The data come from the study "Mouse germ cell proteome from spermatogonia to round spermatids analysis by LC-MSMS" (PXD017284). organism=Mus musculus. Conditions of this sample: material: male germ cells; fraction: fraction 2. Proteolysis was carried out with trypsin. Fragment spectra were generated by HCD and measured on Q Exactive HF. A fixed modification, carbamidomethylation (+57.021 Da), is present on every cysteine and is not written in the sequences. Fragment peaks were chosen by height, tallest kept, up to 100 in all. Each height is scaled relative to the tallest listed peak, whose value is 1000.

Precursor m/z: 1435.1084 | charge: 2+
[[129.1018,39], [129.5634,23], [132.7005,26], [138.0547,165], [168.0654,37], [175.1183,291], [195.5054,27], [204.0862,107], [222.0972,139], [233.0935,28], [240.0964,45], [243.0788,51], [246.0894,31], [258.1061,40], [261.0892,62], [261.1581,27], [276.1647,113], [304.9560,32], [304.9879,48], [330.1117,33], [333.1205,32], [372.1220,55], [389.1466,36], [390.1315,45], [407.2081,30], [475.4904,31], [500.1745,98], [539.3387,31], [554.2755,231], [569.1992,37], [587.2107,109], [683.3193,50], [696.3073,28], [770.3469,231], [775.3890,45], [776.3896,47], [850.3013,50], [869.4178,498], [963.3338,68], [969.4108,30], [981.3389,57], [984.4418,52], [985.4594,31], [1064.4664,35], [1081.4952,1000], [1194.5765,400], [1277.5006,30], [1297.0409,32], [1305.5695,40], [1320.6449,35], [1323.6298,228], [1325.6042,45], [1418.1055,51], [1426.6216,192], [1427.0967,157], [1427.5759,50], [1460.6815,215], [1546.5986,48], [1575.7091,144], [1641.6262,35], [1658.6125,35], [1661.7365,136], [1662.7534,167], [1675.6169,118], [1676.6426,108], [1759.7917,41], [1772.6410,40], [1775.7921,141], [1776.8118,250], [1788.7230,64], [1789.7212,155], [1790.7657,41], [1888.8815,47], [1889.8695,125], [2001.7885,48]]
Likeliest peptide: EMEQSMNMLNSNHELPDVSEFMTR, 99%
Modified residues: none | Precursor mass error: -5.7 ppm | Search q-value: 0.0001
Explained peaks:
ion	m/z
y1	175.1183
a2	233.0935
int EQ-18	240.0964
b2-18	243.0788
int MN	246.0894
int EQ	258.1061
b2	261.0892
y2	276.1647
int SMN	333.1205
b3-18	372.1220
int MEQ	389.1466
b3	390.1315
y3	407.2081
b4-18	500.1745
y4	554.2755
b5-18	587.2107
y5	683.3193
y6	770.3469
b7	850.3013
y7	869.4178
b8-18	963.3338
b8	981.3389
y8	984.4418
y9-17	1064.4664
y9	1081.4952
y10	1194.5765
b11-18	1277.5006
y11	1323.6298
y12	1460.6815
b13	1546.5986
b14-17	1658.6125
y14	1661.7365
y14 M+1	1662.7534
y15	1775.7921
b15	1788.7230
y16	1888.8815